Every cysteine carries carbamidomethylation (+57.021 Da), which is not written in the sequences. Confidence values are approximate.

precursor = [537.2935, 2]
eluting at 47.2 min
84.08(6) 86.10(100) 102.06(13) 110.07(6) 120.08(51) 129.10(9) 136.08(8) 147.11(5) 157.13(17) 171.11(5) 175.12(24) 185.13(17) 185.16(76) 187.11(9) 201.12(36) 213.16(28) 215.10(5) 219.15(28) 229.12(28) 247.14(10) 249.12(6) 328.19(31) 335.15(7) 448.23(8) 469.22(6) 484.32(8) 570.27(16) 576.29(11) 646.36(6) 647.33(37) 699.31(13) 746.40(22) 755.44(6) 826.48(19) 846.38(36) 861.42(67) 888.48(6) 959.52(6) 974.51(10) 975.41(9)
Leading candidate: VLDVAQLCR
Confidence: 0.99
Theoretical neutral mass: 1072.5699 Da; Precursor mass error: +2.4 ppm; Intensity explained: 54%; Cleavages seen: 8 of 8; Protein: histidine kinase (MXAN_4640, Q1D3G7); Residues: 399-407
Peak labels: 86.10: L/I immonium | 185.16: a2 | 861.42: y7 | 647.33: y5 | 328.19: b3 | 213.16: b2 | 175.12: y1 | 746.40: y6 | 576.29: y4 | 974.51: y8 | 187.11: internal DV-CO | 448.23: y3 | 335.15: y2 | 215.10: internal DV | 171.11: internal VA
Probable second peptide in the scan: VEFETYMR, charge 2, m/z 537.75; its peaks: 229.12: b2 | 469.22: y3 | 570.27: y4 | 699.31: y5 | 846.38: y6

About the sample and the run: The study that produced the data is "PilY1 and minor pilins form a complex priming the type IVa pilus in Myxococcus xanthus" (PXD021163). The sample originates from Myxococcus xanthus DK 1622. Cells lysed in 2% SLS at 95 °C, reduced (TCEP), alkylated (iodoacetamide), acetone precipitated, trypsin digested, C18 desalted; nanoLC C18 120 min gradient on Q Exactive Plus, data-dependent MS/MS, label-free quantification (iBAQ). Recorded for this sample: strain: DK1622 derivative. Proteolysis: trypsin.